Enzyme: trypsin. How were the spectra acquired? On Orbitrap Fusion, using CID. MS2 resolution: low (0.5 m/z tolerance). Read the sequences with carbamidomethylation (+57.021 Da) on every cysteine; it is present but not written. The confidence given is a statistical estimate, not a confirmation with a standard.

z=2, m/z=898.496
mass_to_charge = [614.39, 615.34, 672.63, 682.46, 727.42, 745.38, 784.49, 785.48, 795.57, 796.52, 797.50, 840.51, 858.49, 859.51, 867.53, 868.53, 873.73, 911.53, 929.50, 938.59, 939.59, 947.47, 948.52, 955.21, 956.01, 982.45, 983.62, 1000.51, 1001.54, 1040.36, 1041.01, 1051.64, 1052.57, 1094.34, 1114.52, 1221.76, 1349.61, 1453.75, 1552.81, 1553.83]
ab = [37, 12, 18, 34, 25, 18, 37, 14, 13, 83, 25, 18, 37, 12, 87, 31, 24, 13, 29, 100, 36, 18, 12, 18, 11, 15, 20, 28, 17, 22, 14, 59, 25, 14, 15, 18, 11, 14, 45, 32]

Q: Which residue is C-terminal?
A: K (lysine).

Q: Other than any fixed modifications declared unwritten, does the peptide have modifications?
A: No modifications to list.

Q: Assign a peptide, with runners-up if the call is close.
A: TQVMDGLLAANPIEVPK, very high

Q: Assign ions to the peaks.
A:
m/z 938.59: y9+
m/z 867.53: y8+
m/z 796.52: y7+
m/z 1051.64: y10+
m/z 1552.81: b15+
m/z 858.49: b8+
m/z 614.39: b6-H2O+
m/z 939.59: y9+ M+1
m/z 682.46: y6+
m/z 1553.83: b15+ M+1
m/z 868.53: y8+ M+1
m/z 929.50: b9+
m/z 1000.51: b10+
m/z 797.50: y7+ M+1
m/z 727.42: b7-H2O+
m/z 1052.57: y10+ M+1
m/z 1221.76: y12+
m/z 745.38: b7+
m/z 840.51: b8-H2O+
m/z 1001.54: b10+ M+1
m/z 1114.52: b11+
m/z 982.45: b10-H2O+
m/z 1453.75: b14+
m/z 911.53: b9-H2O+
m/z 859.51: b8+ M+1